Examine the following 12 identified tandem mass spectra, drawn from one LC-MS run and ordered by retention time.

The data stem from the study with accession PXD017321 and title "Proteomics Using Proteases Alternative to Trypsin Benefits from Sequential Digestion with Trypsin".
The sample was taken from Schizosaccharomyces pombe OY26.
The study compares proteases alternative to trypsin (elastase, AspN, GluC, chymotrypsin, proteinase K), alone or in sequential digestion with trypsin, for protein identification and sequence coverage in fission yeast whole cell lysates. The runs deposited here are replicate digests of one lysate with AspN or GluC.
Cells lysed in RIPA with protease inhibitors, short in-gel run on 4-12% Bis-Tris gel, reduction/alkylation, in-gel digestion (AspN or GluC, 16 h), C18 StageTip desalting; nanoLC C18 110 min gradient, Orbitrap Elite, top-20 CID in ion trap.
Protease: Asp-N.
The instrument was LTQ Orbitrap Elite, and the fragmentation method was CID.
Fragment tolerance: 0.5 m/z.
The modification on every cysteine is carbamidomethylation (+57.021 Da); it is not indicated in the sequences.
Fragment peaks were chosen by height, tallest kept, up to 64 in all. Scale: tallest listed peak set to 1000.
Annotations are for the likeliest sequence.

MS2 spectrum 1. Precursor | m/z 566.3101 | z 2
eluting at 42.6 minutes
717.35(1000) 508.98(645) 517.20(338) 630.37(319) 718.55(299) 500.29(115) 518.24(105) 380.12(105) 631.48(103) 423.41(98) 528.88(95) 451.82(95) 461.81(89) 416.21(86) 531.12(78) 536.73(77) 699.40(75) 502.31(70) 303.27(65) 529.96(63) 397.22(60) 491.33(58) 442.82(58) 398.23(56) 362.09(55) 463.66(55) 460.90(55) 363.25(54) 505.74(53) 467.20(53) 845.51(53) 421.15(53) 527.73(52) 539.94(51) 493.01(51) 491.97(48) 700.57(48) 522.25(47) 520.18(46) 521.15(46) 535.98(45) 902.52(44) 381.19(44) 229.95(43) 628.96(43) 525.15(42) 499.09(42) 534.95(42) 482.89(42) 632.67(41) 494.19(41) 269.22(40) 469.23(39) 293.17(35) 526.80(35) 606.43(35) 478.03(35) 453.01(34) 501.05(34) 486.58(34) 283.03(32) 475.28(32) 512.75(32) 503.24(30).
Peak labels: y3 +ARG = 303.27; y4 +L = 416.21; y5 +T = 517.20; y6 +I = 630.37; y7 +S = 717.35; y8 +K = 845.51; y8 2+ = 423.41; y9 +G = 902.52; y9 2+ = 451.82; y10 2+ +N = 508.98; b2 +DN = 229.95; b5 +GKS = 502.31; b10 2+ = 528.88; b4-H2O = 397.22; b5 M+1 = 503.24; y5 M+1 = 518.24; y6 M+1 = 631.48; y7 M+1 = 718.55
Best hit: DNGKSITLARG
Confidence in the match: 0.99
Close rivals: none in contention
Mods: none
Precursor mass error: +1.1 ppm
Neutral mass: 1130.606 Da

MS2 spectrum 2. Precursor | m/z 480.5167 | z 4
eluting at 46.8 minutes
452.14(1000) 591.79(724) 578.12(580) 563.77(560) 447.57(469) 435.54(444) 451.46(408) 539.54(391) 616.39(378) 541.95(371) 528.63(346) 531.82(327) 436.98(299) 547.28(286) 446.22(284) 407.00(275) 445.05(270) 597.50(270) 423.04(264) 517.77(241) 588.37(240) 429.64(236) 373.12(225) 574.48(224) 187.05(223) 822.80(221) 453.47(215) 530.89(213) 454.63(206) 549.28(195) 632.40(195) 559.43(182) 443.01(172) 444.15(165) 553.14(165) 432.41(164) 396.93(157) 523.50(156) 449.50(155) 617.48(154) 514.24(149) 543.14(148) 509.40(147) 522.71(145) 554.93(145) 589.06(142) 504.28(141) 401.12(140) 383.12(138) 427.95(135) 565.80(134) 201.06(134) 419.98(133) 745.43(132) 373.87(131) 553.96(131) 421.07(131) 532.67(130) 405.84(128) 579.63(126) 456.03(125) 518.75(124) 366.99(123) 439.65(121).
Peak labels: y4 = 446.22; y5 +L = 559.43; y6 +G = 616.39; b9 2+ = 531.82; b10 2+ +I = 588.37; b11 3+ +K = 435.54; b15 2+ = 822.80; y6 M+1 = 617.48
Best hit: DNRITTHSHIKGLGLKE
Confidence in the match: 0.99
Close rivals: none in contention
Mods: none
Precursor mass error: -0.4 ppm
Neutral mass: 1918.038 Da

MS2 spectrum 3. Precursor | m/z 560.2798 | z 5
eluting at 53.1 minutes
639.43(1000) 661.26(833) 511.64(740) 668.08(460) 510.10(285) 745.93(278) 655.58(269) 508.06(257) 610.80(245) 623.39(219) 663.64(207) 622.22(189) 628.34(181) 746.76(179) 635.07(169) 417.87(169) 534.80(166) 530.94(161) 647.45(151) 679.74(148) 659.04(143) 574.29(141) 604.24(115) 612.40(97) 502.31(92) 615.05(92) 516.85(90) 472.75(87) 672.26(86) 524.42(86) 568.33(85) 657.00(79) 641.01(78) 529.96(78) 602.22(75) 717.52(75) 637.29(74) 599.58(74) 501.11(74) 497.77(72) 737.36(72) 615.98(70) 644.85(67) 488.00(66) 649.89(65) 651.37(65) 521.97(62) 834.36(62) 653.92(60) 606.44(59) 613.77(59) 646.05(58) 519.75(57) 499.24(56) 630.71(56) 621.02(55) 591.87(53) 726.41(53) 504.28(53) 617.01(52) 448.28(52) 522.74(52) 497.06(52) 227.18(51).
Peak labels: y4 = 448.28; y6 +SS = 622.22; y7 +D = 737.36; y8 +P = 834.36; y8 2+ = 417.87; y18 3+ = 672.26; b9 2+ = 516.85; b17 3+ = 655.58; y6-H2O = 604.24
Best hit: [+42.0106]-SDPARKSFTEQGKEKMTPDSSKSTL
Confidence in the match: 0.90
Close rivals: none in contention
Mods: acetylation on the N-terminus
Precursor mass error: +0.9 ppm
Neutral mass: 2796.363 Da

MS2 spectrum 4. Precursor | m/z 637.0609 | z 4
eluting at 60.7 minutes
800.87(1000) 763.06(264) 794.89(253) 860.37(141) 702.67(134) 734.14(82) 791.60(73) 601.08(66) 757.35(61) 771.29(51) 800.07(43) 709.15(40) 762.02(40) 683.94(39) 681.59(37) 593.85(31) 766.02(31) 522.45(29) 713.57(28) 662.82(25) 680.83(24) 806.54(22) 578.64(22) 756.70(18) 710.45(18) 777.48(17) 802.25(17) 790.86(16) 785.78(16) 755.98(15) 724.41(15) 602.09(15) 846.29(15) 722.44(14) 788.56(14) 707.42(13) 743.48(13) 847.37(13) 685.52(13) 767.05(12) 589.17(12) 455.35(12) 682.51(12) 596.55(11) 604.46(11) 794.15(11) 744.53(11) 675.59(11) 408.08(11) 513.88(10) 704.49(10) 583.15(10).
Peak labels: b6 = 860.37; b13 2+ = 791.60; b20 3+ = 763.06; b21 3+ +L = 800.87; b12 2+ or b19 3+ = 734.14
Best hit: DFYYRDGGEQHVNHPKAIASLQ
Confidence in the match: 0.99
Close rivals: none in contention
Mods: none
Precursor mass error: -0.0 ppm
Neutral mass: 2544.214 Da

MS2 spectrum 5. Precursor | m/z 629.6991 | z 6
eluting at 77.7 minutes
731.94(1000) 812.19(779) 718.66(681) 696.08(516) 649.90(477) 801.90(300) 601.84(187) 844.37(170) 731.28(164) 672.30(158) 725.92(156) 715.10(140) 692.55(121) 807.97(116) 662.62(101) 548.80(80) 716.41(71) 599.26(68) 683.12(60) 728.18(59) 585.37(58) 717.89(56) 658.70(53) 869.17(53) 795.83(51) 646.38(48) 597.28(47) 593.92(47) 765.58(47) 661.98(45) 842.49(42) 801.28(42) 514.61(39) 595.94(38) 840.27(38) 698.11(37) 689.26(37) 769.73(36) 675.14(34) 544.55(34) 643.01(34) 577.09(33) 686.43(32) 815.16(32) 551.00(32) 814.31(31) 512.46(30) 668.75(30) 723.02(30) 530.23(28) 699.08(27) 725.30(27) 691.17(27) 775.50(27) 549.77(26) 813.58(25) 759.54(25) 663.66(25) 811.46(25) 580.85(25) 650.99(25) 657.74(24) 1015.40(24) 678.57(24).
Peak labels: y6 = 731.28; y12 2+ = 649.90; y20 3+ = 731.94; y22 3+ +PL = 801.90; y23 3+ +Q = 844.37; b5 = 530.23
Best hit: DAITEPLKFIDQPLPIIKAENKEAAPAKKAEKKK
Confidence in the match: 0.90
Close rivals: none in contention
Mods: none
Precursor mass error: +0.2 ppm
Neutral mass: 3772.151 Da

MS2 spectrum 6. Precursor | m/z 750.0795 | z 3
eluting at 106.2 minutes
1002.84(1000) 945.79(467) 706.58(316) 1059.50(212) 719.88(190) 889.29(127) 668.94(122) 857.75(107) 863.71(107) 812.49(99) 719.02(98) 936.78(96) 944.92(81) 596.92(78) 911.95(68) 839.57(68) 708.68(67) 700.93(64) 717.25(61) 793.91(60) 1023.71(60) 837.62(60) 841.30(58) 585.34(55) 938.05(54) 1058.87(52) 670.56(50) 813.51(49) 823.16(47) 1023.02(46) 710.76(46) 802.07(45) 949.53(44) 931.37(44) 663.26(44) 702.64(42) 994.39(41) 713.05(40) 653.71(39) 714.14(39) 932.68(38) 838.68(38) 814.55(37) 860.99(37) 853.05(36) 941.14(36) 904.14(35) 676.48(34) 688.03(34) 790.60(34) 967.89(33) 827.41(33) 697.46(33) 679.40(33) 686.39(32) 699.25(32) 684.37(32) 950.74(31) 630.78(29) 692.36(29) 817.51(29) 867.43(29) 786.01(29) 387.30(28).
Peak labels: y6 = 708.68; y7 +E = 837.62; y13 2+ = 719.02; b8 = 812.49; b14 2+ = 706.58; b18 2+ = 945.79; b19 2+ +N = 1002.84; b19 3+ = 668.94; b20 2+ +I = 1059.50; b18-H2O 2+ = 936.78; b17 2+ or y17-H2O 2+ = 889.29; b8 M+1 = 813.51; y7 M+1 = 838.68
Best hit: DKPISASIPQSSSIEHVLNIL
Confidence in the match: 0.99
Close rivals: none in contention
Mods: none
Precursor mass error: +2.5 ppm
Neutral mass: 2247.217 Da

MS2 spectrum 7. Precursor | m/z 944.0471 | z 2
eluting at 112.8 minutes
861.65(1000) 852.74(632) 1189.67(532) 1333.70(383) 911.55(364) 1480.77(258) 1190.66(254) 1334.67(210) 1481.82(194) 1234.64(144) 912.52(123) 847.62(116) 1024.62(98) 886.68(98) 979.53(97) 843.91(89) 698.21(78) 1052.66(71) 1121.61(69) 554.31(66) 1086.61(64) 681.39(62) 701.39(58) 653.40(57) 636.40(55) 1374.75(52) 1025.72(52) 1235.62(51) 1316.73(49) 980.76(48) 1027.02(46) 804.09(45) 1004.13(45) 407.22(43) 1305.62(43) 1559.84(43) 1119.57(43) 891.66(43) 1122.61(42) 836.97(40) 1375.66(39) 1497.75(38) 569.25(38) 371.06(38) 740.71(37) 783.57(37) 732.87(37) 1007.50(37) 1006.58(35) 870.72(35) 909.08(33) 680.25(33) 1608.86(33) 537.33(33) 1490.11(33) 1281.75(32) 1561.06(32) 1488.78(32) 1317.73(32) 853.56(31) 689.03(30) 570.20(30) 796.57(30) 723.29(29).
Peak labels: y3 +KLF = 407.22; y4 +F = 554.31; y5 +V = 653.40; y8 +GRI = 979.53; y10 +PL = 1189.67; y12 +GQ = 1374.75; y13 +N = 1488.78; y14 +A = 1559.84; y15 2+ +I = 836.97; y16 2+ +V = 886.68; b6 = 570.20; b7 +Q = 698.21; b11 = 1121.61; b12 +I = 1234.64; b13 +V = 1333.70; b14 +F = 1480.77; b15 +K = 1608.86; b16 2+ +L = 861.65; y4-NH3 = 537.33; y5-NH3 = 636.40; b7-H2O = 680.25; b7-NH3 = 681.39; b13-NH3 = 1316.73; b11 M+1 = 1122.61; y10 M+1 = 1190.66; b12 M+1 = 1235.62; b13 M+1 = 1334.67; y12 M+1 = 1375.66; b14 M+1 = 1481.82
Best hit: DVIANGQPLGRIVFKLF
Confidence in the match: 0.99
Close rivals: none in contention
Mods: none
Precursor mass error: +1.0 ppm
Neutral mass: 1886.080 Da

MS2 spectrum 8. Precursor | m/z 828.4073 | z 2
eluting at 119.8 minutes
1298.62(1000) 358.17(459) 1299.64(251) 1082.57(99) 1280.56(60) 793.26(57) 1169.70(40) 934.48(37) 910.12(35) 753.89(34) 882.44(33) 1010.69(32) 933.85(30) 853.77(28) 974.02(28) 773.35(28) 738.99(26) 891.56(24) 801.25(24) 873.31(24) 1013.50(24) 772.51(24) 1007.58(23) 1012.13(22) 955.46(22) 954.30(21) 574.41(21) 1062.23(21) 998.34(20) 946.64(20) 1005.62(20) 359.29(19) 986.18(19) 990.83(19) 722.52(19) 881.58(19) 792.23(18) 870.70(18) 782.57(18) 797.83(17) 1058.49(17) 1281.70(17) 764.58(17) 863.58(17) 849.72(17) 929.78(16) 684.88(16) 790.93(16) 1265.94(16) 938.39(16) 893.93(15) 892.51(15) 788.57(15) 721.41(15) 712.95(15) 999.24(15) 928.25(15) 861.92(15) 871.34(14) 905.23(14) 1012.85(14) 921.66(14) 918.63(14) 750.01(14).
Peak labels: y3 +PEL = 358.17; y5 +SE = 574.41; b9 = 1082.57; b10 +S = 1169.70; b11 +E = 1298.62; b11-H2O = 1280.56; y3 M+1 = 359.29; b11-H2O M+1 = 1281.70; b11 M+1 = 1299.64
Best hit: DVVNFLHWASEPEL
Confidence in the match: 0.90
Close rivals: none in contention
Mods: none
Precursor mass error: +0.6 ppm
Neutral mass: 1654.800 Da

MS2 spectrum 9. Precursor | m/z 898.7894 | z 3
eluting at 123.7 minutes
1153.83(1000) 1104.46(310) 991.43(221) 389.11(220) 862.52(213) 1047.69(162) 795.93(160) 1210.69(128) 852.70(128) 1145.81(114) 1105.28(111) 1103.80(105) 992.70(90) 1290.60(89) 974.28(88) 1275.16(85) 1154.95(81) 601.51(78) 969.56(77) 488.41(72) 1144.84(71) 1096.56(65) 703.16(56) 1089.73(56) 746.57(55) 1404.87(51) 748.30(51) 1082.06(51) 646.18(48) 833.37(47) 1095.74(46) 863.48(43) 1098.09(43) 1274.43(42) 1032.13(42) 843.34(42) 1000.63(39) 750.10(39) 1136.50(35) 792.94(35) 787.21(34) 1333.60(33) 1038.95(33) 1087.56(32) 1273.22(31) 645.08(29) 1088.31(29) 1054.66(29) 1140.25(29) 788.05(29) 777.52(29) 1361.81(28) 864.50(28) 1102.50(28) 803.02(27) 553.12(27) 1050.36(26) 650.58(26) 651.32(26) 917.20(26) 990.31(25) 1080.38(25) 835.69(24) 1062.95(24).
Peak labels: y3 +NQK = 389.11; y6 +FLV = 748.30; y7 +N = 862.52; y8 +E = 991.43; y9 +L = 1104.46; y10 +W = 1290.60; y11 +A = 1361.81; b12 = 1333.60; b14 2+ +AW = 795.93; b15 2+ +L = 852.70; b18 2+ +ENF = 1047.69; b19 2+ +L = 1103.80; b20 2+ +V = 1153.83; b21 2+ +N = 1210.69; b10-H2O = 1102.50; b17 2+ or y8-NH3 = 974.28; y7 M+1 = 863.48; y9 M+1 = 1105.28
Best hit: DEPTNHLDVVNVAWLENFLVNQK
Confidence in the match: 0.99
Close rivals: none in contention
Mods: none
Precursor mass error: +0.5 ppm
Neutral mass: 2693.346 Da

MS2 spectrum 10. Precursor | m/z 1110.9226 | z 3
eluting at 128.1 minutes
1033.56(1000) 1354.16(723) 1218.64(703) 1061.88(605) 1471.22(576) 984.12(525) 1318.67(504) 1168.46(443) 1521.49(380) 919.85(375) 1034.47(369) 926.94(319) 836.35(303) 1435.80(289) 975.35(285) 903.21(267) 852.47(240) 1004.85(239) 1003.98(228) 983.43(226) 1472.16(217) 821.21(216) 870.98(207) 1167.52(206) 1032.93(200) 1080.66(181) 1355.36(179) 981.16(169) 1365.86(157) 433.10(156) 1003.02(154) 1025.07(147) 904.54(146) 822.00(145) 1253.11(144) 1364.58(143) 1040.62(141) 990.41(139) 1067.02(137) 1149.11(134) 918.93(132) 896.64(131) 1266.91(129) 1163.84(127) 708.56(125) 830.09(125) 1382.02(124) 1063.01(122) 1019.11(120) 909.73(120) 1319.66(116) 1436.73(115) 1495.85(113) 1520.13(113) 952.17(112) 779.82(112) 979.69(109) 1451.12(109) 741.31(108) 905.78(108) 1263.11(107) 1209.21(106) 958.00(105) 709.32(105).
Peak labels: y14 = 1365.86; b8 = 852.47; b15 2+ = 821.21; b17 2+ +PV = 918.93; b18 2+ +E = 983.43; b19 2+ +V = 1032.93; b20 2+ +G = 1061.88; b21 3+ +V = 741.31; b23 2+ +LT = 1218.64; b25 2+ +SI = 1318.67; b26 2+ +A = 1354.16; b28 2+ +YA = 1471.22; b28 3+ = 981.16; b23-H2O 2+ = 1209.21
Best hit: DVPGRTLLKVPGYDEPVEVGVLTSIAYAVEGS
Confidence in the match: 0.90
Close rivals: none in contention
Mods: none
Precursor mass error: +1.9 ppm
Neutral mass: 3329.746 Da

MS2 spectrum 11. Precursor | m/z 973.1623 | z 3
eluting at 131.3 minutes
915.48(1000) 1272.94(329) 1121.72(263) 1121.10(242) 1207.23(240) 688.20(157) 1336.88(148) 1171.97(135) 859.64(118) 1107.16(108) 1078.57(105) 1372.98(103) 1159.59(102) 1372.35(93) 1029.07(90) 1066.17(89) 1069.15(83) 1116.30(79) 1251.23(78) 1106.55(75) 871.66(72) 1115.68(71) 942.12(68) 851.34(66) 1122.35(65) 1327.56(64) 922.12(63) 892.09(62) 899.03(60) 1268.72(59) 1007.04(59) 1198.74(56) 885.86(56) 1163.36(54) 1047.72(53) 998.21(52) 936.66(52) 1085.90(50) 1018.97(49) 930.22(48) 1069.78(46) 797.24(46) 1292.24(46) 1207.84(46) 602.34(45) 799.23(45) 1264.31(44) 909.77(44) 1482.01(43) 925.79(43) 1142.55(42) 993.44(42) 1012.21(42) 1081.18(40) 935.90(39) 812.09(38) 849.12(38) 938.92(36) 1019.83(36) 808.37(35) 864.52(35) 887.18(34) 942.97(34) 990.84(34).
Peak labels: y23 2+ = 1115.68; b7 = 688.20; b14 = 1327.56; b19 2+ = 915.48; b23 2+ = 1121.10; b25 2+ +TA = 1207.23; b26 2+ +M = 1272.94; b27 2+ +Q = 1336.88; b28 2+ +A = 1372.35; b24 2+ or y24 2+ = 1171.97
Best hit: DSGSNNIPSLVDGANIAGFLKVATAMQAVG
Confidence in the match: 0.90
Close rivals: none in contention
Mods: none
Precursor mass error: -0.0 ppm
Neutral mass: 2916.465 Da

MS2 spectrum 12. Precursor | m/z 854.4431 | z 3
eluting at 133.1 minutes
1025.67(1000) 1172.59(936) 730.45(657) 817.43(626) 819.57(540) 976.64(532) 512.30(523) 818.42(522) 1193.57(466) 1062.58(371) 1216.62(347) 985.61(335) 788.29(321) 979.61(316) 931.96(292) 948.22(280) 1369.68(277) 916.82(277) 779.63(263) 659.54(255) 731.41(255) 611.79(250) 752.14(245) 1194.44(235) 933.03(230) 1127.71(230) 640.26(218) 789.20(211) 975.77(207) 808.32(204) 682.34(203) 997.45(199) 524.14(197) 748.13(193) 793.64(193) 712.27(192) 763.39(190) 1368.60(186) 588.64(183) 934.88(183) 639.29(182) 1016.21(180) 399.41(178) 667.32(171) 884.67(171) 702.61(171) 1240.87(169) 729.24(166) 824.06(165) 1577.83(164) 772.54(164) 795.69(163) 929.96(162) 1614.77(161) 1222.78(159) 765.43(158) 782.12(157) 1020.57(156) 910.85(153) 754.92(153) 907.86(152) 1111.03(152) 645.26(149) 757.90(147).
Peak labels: y7 = 682.34; y10 +DSL = 997.45; y12 +PV = 1193.57; b5 = 512.30; b6 +F = 659.54; b7 +A = 730.45; b8 +S = 817.43; b10 +PA = 985.61; b24 2+ = 1172.59; b23-H2O 2+ = 1127.71; b7 M+1 = 731.41; y12 M+1 = 1194.44
Best hit: DILGLFASPAPSAQPVDSLASSFASL
Confidence in the match: 0.99
Close rivals: none in contention
Mods: none
Precursor mass error: +0.5 ppm
Neutral mass: 2560.307 Da